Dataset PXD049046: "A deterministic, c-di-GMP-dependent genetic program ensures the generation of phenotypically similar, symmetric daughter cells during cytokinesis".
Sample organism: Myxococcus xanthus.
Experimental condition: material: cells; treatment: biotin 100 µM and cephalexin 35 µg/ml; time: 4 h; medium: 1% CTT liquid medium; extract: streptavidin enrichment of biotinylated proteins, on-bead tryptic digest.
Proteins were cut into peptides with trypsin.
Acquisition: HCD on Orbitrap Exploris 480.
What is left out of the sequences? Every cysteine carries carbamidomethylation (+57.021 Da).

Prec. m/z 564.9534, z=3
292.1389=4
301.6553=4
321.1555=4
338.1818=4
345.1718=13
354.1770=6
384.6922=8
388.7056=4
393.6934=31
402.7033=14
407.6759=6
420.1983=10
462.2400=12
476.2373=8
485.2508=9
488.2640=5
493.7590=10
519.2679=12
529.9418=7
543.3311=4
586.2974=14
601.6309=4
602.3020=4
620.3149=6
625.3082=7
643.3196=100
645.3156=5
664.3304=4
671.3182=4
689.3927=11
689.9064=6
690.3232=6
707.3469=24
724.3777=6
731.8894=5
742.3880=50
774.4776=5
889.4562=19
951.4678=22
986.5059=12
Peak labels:
643.3196: y5+
742.3880: y6+
707.3469: b7+
951.4678: b9+
889.4562: y7+
402.7033: b8++
586.2974: y4+
345.1718: b7-H2O++
986.5059: y8+
519.2679: b5+
420.1983: b4+
493.7590: y8++
485.2508: y3+
476.2373: b9++
625.3082: y5-H2O+
354.1770: b7++
724.3777: y6-H2O+
620.3149: b6+
690.3232: b7-NH3+
602.3020: b6-H2O+
301.6553: b6-H2O++
338.1818: y2+
321.1555: y2-NH3+
292.1389: b3+
Best match: PGHQVTSPFVGTFYR 99%
Mods: none
Molecular formula: C79H113N21O21
Intensity explained: 75%
Precursor neutral mass: 1691.838 Da